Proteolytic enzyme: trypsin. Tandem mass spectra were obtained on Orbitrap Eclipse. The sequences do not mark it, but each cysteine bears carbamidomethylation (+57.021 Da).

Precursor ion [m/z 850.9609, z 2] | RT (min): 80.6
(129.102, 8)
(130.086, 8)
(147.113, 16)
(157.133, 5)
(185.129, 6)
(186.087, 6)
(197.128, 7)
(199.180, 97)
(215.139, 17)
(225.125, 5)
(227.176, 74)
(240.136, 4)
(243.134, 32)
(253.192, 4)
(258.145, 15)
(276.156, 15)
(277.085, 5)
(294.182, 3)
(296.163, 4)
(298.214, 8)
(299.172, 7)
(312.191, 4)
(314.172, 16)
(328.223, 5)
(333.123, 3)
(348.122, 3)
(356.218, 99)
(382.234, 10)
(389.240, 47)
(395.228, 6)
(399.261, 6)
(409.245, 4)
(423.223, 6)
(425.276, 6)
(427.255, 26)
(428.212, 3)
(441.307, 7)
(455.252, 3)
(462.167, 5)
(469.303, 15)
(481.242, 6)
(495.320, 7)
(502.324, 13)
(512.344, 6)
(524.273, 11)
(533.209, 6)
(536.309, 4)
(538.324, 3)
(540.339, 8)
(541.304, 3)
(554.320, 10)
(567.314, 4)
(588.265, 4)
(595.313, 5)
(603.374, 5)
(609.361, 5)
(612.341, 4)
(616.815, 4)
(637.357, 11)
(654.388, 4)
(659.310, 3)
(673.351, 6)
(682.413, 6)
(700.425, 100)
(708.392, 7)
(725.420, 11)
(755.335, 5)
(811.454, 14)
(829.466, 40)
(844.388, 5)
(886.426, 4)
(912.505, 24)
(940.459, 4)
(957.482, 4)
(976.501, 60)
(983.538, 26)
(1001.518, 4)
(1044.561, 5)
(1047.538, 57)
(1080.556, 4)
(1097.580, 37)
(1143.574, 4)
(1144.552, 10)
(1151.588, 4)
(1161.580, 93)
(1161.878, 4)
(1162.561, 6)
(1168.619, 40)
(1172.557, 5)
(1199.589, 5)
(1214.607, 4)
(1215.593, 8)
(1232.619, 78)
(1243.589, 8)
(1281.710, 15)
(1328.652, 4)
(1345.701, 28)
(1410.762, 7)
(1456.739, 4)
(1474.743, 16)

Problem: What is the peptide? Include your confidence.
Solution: LLELANAM(ox)EPTILEK (firm, 99%)

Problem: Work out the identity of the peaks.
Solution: 129.102 -> y1-H2O | 130.086 -> y1-NH3 | 147.113 -> y1 | 157.133 -> int LA-CO | 185.129 -> int LA | 186.087 -> int AN | 197.128 -> int TI-H2O | 199.180 -> a2 | 215.139 -> int TI | 225.125 -> int LE-H2O | 227.176 -> b2 | 243.134 -> int LE | 258.145 -> y2-H2O | 276.156 -> y2 | 277.085 -> int M(ox)E | 294.182 -> int PTI-H2O | 296.163 -> int ELA-H2O | 299.172 -> int LAN | 312.191 -> int PTI | 314.172 -> int ELA | 328.223 -> a3 | 333.123 -> int NAM(ox) | 348.122 -> int AM(ox)E | 356.218 -> b3 | 389.240 -> y3 | 425.276 -> int PTIL | 427.255 -> int LELA | 428.212 -> int ELAN | 441.307 -> a4 | 462.167 -> int NAM(ox)E | 469.303 -> b4 | 502.324 -> y4 | 512.344 -> a5 | 524.273 -> y9²⁺ | 540.339 -> b5 | 554.320 -> int PTILE | 603.374 -> y5 | 616.815 -> y11²⁺ | 637.357 -> b6-NH3 | 654.388 -> b6 | 673.351 -> y12²⁺ | 682.413 -> y6-H2O | 700.425 -> y6 | 708.392 -> b7-NH3 | 725.420 -> b7 | 811.454 -> y7-H2O | 829.466 -> y7 | 912.505 -> y8-CH4SO | 976.501 -> y8 | 983.538 -> y9-CH4SO | 1047.538 -> y9 | 1097.580 -> y10-CH4SO | 1143.574 -> y10-H2O | 1144.552 -> y10-NH3 | 1161.580 -> y10 | 1168.619 -> y11-CH4SO | 1199.589 -> b11 | 1214.607 -> y11-H2O | 1215.593 -> y11-NH3 | 1232.619 -> y11 | 1281.710 -> y12-CH4SO | 1345.701 -> y12 | 1456.739 -> y13-H2O | 1474.743 -> y13

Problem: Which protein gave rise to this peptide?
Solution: Protein THYLAKOID FORMATION1 (KIW84_075194, A0A9D5A1L5, Pisum sativum), residues 215 to 229.

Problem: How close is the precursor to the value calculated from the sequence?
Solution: The error is +0.4 ppm relative to the theoretical m/z of 850.9606.